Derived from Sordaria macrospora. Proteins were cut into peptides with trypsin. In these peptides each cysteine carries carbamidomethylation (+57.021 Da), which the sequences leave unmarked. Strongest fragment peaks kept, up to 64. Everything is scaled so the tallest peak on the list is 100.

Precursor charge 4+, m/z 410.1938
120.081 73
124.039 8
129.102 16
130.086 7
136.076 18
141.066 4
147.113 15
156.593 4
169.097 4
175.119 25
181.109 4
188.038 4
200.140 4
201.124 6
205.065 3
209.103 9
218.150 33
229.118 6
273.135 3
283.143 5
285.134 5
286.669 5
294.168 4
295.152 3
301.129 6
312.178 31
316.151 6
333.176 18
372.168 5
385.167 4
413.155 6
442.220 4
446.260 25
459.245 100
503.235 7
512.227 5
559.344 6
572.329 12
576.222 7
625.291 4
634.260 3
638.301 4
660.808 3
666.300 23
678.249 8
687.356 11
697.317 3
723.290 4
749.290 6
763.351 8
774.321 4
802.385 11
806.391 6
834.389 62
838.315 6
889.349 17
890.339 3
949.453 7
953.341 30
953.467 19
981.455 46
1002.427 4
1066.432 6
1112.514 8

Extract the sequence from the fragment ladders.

The uncharged mass of the precursor at m/z 410.1938 (4+) is 1636.746 Da.

y series (read from the C-terminus; start 19.018, water plus a proton):
y1 175.119: +156.101 = R
y2 312.178: +137.059 = H
y3 459.245: +147.067 = F
y4 572.329: +113.084 = L/I
y5 687.356: +115.027 = D
y6 802.385: +115.029 = D
y7 949.453: +147.068 = F
y8 1112.514: +163.061 = Y
Subtracting the last y ion from MH+: 525.24 = a gap that this step does not resolve

These steps get as far as <gap 525.24>YFDDLFHR, leaving the gaps open. L = Leu or Ile.

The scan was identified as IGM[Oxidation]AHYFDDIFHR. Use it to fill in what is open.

525.24: IGM[Oxidation]AH, 525.237 by calculation
Whole peptide: calculated 1636.746 Da, measured 1636.746.

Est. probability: 0.99
Assignments: imm. F = 120.081, imm. Y = 136.076, y2++ = 156.593, y1+ = 175.119, y4++ = 286.669, y2-H2O+ = 294.168, y2-NH3+ = 295.152, y2+ = 312.178, int AHY = 372.168, y3-NH3+ = 442.220, y3+ = 459.245, y4+ = 572.329, y9++ = 625.291, y10++ = 660.808, y5+ = 687.356, y6+ = 802.385, y7+ = 949.453, b9-CH4SO+ = 1002.427, b9+ = 1066.432, y8+ = 1112.514
Probable second peptide in the scan: LHDHYPAFPLIDAK/4 at m/z 409.97, with y1+ = 147.113, y2+ = 218.150, y3+ = 333.176, y4+ = 446.260, b4+ = 503.235, y5+ = 559.344, b5+ = 666.300, b6+ = 763.351, b7+ = 834.389, b8+ = 981.455